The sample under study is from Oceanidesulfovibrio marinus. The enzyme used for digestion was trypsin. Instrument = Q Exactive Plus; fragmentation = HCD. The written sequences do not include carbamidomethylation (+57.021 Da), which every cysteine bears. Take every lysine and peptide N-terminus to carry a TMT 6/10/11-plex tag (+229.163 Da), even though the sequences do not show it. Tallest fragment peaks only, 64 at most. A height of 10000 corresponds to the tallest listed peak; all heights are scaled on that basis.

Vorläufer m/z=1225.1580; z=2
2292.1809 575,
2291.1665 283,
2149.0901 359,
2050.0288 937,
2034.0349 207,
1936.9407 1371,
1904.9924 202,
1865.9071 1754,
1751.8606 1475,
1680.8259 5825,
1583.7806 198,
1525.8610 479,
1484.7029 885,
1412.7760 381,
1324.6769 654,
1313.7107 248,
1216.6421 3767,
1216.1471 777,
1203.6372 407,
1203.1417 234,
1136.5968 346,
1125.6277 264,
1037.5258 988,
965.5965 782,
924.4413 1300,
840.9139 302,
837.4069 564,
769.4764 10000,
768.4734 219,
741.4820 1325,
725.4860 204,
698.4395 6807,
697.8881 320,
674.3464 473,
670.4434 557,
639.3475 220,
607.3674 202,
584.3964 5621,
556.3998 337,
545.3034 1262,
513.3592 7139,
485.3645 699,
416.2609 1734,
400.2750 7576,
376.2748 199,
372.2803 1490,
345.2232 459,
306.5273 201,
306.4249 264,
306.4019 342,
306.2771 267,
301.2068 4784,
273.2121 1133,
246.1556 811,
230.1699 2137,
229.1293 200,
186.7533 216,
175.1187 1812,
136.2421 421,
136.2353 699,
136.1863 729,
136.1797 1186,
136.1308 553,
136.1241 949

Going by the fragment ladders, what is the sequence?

Neutral mass 2448.301 Da (precursor m/z 1225.1580, 2+).

Stepping through the y ions from the C-terminus, beginning from water plus a proton (19.018):
y1 175.1187: +156.1009 = R
y2 246.1556: +71.0369 = A
y3 345.2232: +99.0676 = V
y4 416.2609: +71.0377 = A
y5 545.3034: +129.0425 = E
y6 674.3464: +129.0430 = E
y7 837.4069: +163.0605 = Y
y8 924.4413: +87.0344 = S
y9 1037.5258: +113.0845 = L/I
y10 1136.5968: +99.0710 = V
y12 1324.6769: +188.0801 = a gap, perhaps G + M, or S + T
y13 1484.7029: +160.0260 = C(+57.02)
y14 1583.7806: +99.0777 = V
y15 1680.8259: +97.0453 = P
y16 1751.8606: +71.0347 = A
y17 1865.9071: +114.0465 = N
y18 1936.9407: +71.0336 = A
y19 2050.0288: +113.0881 = L/I
y20 2149.0901: +99.0613 = V
Difference between MH+ and the last y ion: 300.22 = A with the terminal +229.16

b series read N-terminus first; origin at a proton (1.007):
b1 301.2068: +300.1995 = A with the terminal +229.16
b2 400.2750: +99.0682 = V
b3 513.3592: +113.0842 = L/I
b4 584.3964: +71.0372 = A
b5 698.4395: +114.0431 = N
b6 769.4764: +71.0369 = A
b8 965.5965: +196.1201 = a gap, perhaps P + V
b9 1125.6277: +160.0312 = C(+57.02)
b11 1313.7107: +188.0830 = a gap, perhaps S + T
b12 1412.7760: +99.0653 = V
b13 1525.8610: +113.0850 = L/I
b ion 1904.9924: +379.1314 = a stretch of undetermined residues
b ion 2034.0349: +129.0425 = E

That gives AVLANAPVC<gap 188.0830>VLSYEEAVAR; these steps do not settle the rest. I and L are not distinguished.

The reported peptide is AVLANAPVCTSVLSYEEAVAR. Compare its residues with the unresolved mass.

TS accounts for the 188.0830 gap (calc. 188.080).
The peptide's calculated mass is 2448.289 Da.

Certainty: very strong
Assigned peaks: 175.1187 (y1); 246.1556 (y2); 345.2232 (y3); 416.2609 (y4); 545.3034 (y5); 674.3464 (y6); 837.4069 (y7); 924.4413 (y8); 1037.5258 (y9); 1136.5968 (y10); 1324.6769 (y12); 1484.7029 (y13); 1583.7806 (y14); 1680.8259 (y15); 840.9139 (y15++); 1751.8606 (y16); 1865.9071 (y17); 1936.9407 (y18); 2050.0288 (y19); 2149.0901 (y20); 301.2068 (b1); 400.2750 (b2); 513.3592 (b3); 584.3964 (b4); 698.4395 (b5); 769.4764 (b6); 965.5965 (b8); 1125.6277 (b9); 1313.7107 (b11); 1412.7760 (b12); 1525.8610 (b13); 1904.9924 (b16); 2034.0349 (b17); 229.1293 (y2-NH3); 273.2121 (a1); 372.2803 (a2); 485.3645 (a3); 556.3998 (a4); 670.4434 (a5); 741.4820 (a6); 1216.1471 (prec-H2O++); 1216.6421 (prec-NH3++); 230.1699 (tag ion)